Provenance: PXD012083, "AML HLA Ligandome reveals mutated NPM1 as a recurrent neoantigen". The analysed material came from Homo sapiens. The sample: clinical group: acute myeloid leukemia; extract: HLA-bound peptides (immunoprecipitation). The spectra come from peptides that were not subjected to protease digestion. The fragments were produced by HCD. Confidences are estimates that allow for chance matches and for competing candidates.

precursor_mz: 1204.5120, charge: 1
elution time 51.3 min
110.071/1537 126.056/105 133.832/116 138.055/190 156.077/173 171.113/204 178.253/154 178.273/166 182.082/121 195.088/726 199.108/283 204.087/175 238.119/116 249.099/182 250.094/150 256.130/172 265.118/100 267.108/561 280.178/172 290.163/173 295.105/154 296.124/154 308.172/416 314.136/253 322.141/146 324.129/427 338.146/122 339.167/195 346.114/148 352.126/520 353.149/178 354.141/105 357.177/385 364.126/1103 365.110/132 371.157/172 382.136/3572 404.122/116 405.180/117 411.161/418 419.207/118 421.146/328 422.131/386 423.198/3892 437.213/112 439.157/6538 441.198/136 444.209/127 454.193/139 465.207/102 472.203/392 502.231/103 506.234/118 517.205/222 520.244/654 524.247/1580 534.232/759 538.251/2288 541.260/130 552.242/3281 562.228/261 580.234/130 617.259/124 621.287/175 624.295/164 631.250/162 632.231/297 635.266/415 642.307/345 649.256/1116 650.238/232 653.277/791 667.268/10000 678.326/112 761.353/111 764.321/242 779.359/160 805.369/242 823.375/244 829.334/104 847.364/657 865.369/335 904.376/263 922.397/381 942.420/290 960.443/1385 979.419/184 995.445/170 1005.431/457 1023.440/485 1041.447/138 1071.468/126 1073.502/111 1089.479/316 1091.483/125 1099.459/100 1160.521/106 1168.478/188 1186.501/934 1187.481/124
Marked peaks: y1 +Y (182.082), y4 +TGT (441.198), y5 +P (538.251), y6 +D (653.277), y9 +HGI (960.443), y10 +E (1089.479), b3 +DEH (382.136), b4 +G (439.157), b5 +I (552.242), b6 +D (667.268), b7 +P (764.321), b8 +T (865.369), b9 +G (922.397), b10 +T (1023.440), y2-H2O (265.118), y3-H2O (322.141), y5-H2O (520.244), y6-H2O (635.266), y8-H2O (805.369), y10-H2O (1071.468), b5-H2O (534.232), b6-H2O (649.256), b8-H2O (847.364), b9-H2O (904.376), b10-H2O (1005.431), a3 (354.141), a4 (411.161), a5 (524.247), a10 (995.445), precursor-H2O (1186.501), precursor-NH3 (1187.481), int GI (171.113), int HG (195.088), int PT (199.108), int PTG-H2O (238.119), int EH-H2O (249.099), int PTG (256.130), int EH (267.108), int DPT-H2O (296.124), int HGI (308.172), int DPT (314.136), int EHG (324.129), int PTGT (357.177), int DPTG (371.157), int HGID (423.198), int EHGI (437.213), imm(H) (110.071)
Leading candidate: DEHGIDPTGTY
Posterior probability: 0.99
Alternatives: n/a
Chemical formula: C51H73N13O21
Precursor mass error: +0.3 ppm
Matched intensity: 82%
Cleavages seen: 10 of 10
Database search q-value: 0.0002
Neutral mass: 1203.505 Da
Order not shown by the fragments: none